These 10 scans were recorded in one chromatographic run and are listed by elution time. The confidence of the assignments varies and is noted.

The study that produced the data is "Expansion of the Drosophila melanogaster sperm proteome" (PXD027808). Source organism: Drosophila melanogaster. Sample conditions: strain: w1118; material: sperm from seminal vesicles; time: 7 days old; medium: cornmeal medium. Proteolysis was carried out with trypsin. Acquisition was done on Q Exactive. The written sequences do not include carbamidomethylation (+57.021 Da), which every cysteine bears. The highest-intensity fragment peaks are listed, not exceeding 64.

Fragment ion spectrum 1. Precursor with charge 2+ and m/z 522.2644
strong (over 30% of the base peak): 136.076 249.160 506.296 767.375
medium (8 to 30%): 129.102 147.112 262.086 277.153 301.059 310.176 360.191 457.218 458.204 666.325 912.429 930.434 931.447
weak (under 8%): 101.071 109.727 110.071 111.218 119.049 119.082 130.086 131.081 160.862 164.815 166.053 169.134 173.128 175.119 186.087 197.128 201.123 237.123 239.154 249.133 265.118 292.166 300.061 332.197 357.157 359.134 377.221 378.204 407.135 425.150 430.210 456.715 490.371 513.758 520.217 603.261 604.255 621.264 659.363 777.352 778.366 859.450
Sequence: LYTCPVYK
Match confidence: 99%
Runners-up: nothing close
Modifications: only the fixed ones
Intensity explained: 82%
Species: Drosophila melanogaster
Observed mass: 1042.514 Da
Assignments:
imm Y: 136.076
a2: 249.160
y6: 767.375
y4: 506.296
y2: 310.176
y7: 930.434
b2: 277.153
y5: 666.325
TC internal: 262.086
b3-H2O: 360.191
y1-H2O: 129.102
TCPV internal: 458.204
y7-H2O: 912.429
y1: 147.112
PV-CO internal: 169.134
p-NH3++: 513.758
PV internal: 197.128
y1-NH3: 130.086
CPV internal: 357.157
y2-H2O: 292.166
b3: 378.204
YTC internal: 425.150
YTC-H2O internal: 407.135
b4-H2O: 520.217
y7-H2O++: 456.715
YT internal: 265.118
YT-CO internal: 237.123

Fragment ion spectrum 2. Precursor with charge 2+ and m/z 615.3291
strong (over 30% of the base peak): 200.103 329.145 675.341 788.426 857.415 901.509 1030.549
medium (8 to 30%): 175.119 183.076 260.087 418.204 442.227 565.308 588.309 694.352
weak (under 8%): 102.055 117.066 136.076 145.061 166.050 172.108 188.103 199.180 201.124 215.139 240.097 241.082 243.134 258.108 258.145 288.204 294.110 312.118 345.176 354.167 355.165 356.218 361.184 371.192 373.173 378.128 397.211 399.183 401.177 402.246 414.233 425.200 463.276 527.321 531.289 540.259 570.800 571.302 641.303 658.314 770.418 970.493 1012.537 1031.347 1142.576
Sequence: AQELISGLGGER
Match confidence: 99%
Runners-up: nothing close
Modifications: none
Intensity explained: 76%
Species: Drosophila melanogaster
Observed mass: 1228.644 Da
Assignments:
y7: 675.341
y8: 788.426
b2: 200.103
y10: 1030.549
b3: 329.145
y9: 901.509
y6: 588.309
b2-NH3: 183.076
b4: 442.227
y4: 418.204
y1: 175.119
b3-NH3: 312.118
b4-NH3: 425.200
EL internal: 243.134
QE internal: 258.108
y10-H2O: 1012.537
IS internal: 201.124
a2: 172.108
y5: 531.289
y7-NH3: 658.314
y4-NH3: 401.177
y8-H2O: 770.418
y3: 361.184
EL-CO internal: 215.139
QEL internal: 371.192
a4: 414.233
y11-H2O++: 570.800
QE-H2O internal: 240.097
ISG internal: 258.145
ELI internal: 356.218
imm E: 102.055
Probable co-eluting peptide: SGDLYEYNIR, 2+, precursor 615.29. Ions: b2 145.061, b3 260.087, y2 288.204, b4 373.173, y3 402.246, y4 565.308, y5 694.352, y6 857.415, y7 970.493

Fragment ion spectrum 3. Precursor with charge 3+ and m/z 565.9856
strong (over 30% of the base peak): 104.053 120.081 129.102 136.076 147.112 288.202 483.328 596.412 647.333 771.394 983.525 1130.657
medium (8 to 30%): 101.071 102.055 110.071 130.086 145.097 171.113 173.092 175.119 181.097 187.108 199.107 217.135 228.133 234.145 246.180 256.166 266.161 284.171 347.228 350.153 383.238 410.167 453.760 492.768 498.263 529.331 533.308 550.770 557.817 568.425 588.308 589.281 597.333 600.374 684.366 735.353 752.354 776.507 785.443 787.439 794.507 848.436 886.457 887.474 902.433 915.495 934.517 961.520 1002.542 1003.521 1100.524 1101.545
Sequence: KVALALPTMSSVDVHK
Match confidence: 99%
Runners-up: nothing close
Modifications: none
Intensity explained: 43%
Species: Drosophila melanogaster
Observed mass: 1694.935 Da
Assignments:
y1-H2O: 129.102
b6: 596.412
y7: 771.394
imm M: 104.053
y1: 147.112
b5: 483.328
imm H: 110.071
y1-NH3: 130.086
ALA internal: 256.166
y2: 284.171
y2-H2O: 266.161
y8: 902.433
y6: 684.366
b8: 794.507
y3: 383.238
b8-H2O: 776.507
y10++: 550.770
y4: 498.263
y10: 1100.524
y5: 597.333

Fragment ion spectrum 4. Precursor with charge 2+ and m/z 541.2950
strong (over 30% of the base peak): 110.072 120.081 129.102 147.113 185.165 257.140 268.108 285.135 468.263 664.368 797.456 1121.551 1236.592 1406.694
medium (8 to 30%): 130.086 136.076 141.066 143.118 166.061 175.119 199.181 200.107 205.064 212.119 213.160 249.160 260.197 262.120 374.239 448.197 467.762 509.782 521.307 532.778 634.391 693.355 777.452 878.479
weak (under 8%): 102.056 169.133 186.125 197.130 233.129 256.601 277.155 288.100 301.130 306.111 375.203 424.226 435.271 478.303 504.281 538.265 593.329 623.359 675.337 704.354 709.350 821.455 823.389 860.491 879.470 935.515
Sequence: FHYIFNLK
Match confidence: 99%
Runners-up: nothing close
Modifications: none
Intensity explained: 48%
Observed mass: 1080.575 Da
Assignments:
b2: 285.135
y6: 797.456
imm H: 110.072
imm F: 120.081
a2: 257.140
y1-H2O: 129.102
y1: 147.113
b3: 448.197
y4: 521.307
y5: 634.391
y1-NH3: 130.086
y7++: 467.762
imm Y: 136.076
FN internal: 262.120
p-NH3++: 532.778
y2: 260.197
y3: 374.239
YI-CO internal: 249.160
IFN internal: 375.203
HY internal: 301.130
YIFN internal: 538.265
YI internal: 277.155
y4-NH3: 504.281
YIF internal: 424.226
Probable co-eluting peptide: M[Oxidation]GTIADAFLK, 2+, precursor 541.78. Ions: b2 205.064, b3 306.111, y4 478.303, y5 593.329, y6 664.368, y7 777.452, y9 935.515

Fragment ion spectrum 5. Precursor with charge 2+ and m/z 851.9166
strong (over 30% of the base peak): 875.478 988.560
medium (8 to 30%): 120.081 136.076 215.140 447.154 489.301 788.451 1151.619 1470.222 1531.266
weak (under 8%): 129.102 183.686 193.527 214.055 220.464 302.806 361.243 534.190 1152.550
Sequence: ESTM[Oxidation]SYISEAVQTLK
Match confidence: 90%
Runners-up: nothing close
Modifications: oxidation on M4
Intensity explained: 81%
Species: Drosophila melanogaster
Observed mass: 1701.819 Da
Assignments:
y8: 875.478
y9: 988.560
y10: 1151.619
b4-H2O: 447.154
y4: 489.301
imm Y: 136.076
y7: 788.451
TL internal: 215.140
y3: 361.243
b5-H2O: 534.190
y1-H2O: 129.102

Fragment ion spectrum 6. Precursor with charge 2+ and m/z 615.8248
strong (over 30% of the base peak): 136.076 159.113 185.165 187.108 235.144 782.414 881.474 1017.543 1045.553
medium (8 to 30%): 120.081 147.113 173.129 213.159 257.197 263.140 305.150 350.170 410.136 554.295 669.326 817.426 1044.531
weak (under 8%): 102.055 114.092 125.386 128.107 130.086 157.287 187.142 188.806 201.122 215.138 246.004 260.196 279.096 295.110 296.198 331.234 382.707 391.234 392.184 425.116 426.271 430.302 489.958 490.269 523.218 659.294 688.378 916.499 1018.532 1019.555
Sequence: SVYVIDYMLK
Match confidence: 99%
Runners-up: nothing close
Modifications: none
Intensity explained: 69%
Species: Drosophila melanogaster
Observed mass: 1229.635 Da
Assignments:
imm Y: 136.076
a2: 159.113
y6: 782.414
VI-CO internal: 185.165
VY-CO internal: 235.144
y7: 881.474
b2: 187.108
y8: 1044.531
b3: 350.170
VI internal: 213.159
y1: 147.113
y4: 554.295
VY internal: 263.140
y5: 669.326
DYM internal: 410.136
y2: 260.196
IDYM internal: 523.218
y3: 391.234
y6-H2O++: 382.707
DY internal: 279.096
YM internal: 295.110
y1-NH3: 130.086

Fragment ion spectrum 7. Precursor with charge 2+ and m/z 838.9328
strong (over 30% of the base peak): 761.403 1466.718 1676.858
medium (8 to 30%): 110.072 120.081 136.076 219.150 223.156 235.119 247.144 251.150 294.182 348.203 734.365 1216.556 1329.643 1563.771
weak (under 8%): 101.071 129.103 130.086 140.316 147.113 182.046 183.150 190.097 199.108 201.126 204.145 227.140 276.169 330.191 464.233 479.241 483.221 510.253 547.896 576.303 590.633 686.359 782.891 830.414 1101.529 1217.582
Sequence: LPHIDYSLVESEFK
Match confidence: 99%
Runners-up: nothing close
Modifications: none
Intensity explained: 67%
Species: Drosophila melanogaster
Observed mass: 1675.851 Da
Assignments:
y12: 1466.718
p: 1676.858
y13: 1563.771
imm F: 120.081
y10: 1216.556
imm H: 110.072
y11: 1329.643
HI-CO internal: 223.156
y2: 294.182
HI internal: 251.150
PH internal: 235.119
imm Y: 136.076
b3: 348.203
y9: 1101.529
y4: 510.253
y1-H2O: 129.103
y1: 147.113
a2: 183.150
p-NH3++: 830.414
b5: 576.303
b3-H2O: 330.191
y2-H2O: 276.169
y1-NH3: 130.086

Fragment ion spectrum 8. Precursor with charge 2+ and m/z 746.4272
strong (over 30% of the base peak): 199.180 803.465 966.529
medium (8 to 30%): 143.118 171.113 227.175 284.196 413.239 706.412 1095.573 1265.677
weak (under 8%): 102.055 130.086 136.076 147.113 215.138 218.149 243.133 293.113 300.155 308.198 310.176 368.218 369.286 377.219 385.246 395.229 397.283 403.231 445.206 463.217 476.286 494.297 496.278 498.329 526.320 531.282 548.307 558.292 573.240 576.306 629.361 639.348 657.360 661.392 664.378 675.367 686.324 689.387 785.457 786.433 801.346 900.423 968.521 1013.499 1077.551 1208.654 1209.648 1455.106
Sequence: LLGLEYPPLSVYK
Match confidence: 99%
Runners-up: nothing close
Modifications: none
Intensity explained: 87%
Species: Drosophila melanogaster
Observed mass: 1490.840 Da
Assignments:
y7: 803.465
y8: 966.529
a2: 199.180
b3: 284.196
y11: 1265.677
y9: 1095.573
b2: 227.175
y6: 706.412
LG internal: 171.113
LGLE internal: 413.239
LG-CO internal: 143.118
GLE internal: 300.155
a4: 369.286
y9-H2O: 1077.551
PPLSVY internal: 657.360
y4: 496.278
PPLS internal: 395.229
PPLSV internal: 494.297
PPL internal: 308.198
LE internal: 243.133
imm Y: 136.076
y2: 310.176
y7-H2O: 785.457
GLEY internal: 463.217
imm E: 102.055
y1: 147.113
EY internal: 293.113
b4: 397.283
b6: 689.387
LE-CO internal: 215.138
y10: 1208.654
y1-NH3: 130.086
b7: 786.433
a5: 498.329
b5: 526.320
a6: 661.392

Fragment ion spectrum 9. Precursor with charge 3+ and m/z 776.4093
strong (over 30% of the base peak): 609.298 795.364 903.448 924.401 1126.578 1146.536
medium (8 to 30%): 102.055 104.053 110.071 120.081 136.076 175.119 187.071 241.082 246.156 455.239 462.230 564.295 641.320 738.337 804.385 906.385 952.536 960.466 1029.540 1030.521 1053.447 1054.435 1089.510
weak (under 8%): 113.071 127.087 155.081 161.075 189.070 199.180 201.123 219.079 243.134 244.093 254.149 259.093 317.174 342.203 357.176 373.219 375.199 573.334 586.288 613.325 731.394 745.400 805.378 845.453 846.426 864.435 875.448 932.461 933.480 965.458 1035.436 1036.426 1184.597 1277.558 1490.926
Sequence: LIDLQMIVAM[Oxidation]GPPSTGNTVTPR
Match confidence: 45%
Runners-up: LIDLQM[Oxidation]IVAMGPPSTGNTVTPR (40%)
Species: Drosophila melanogaster
Observed mass: 2326.206 Da
Assignments (top candidate):
y11: 1126.578
imm M: 104.053
y10: 1029.540
y1: 175.119
y3: 373.219
a2: 199.180
b11-NH3: 1184.597
y5: 573.334
y8: 845.453
b3: 342.203
y17-NH3++: 864.435
y9: 932.461
Probable co-eluting peptide: AFVHWYVGEGMEEGEFSEAR, 3+, precursor 777.34. Ions: y2 246.156, y3 375.199, b4 455.239, y4 462.230, y5 609.298, b5 641.320, y6 738.337, y7 795.364, b6 804.385, b7 903.448, y8 924.401, b8 960.466, y9 1053.447, b9 1089.510, b10 1146.536

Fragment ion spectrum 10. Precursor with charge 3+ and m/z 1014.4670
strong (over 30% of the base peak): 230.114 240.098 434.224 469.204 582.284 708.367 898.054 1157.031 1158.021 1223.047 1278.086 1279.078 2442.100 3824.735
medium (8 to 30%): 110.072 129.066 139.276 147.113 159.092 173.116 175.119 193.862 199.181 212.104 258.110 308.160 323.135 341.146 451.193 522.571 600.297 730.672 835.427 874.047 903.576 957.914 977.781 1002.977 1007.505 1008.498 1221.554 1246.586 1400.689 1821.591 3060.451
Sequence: EQTQLEADLVDCVMYFHQSVVDASEK
Match confidence: 90%
Runners-up: nothing close
Modifications: only the fixed ones
Intensity explained: 47%
Species: Drosophila melanogaster
Observed mass: 3040.379 Da
Assignments:
a2: 230.114
y21: 2442.100
b4-H2O: 469.204
b2-H2O: 240.098
y4: 434.224
y22++: 1278.086
y20++: 1157.031
b5-H2O: 582.284
y11: 1246.586
b5: 600.297
b2: 258.110
y1: 147.113
b3-H2O: 341.146
y16++: 957.914
y21++: 1221.554
imm H: 110.072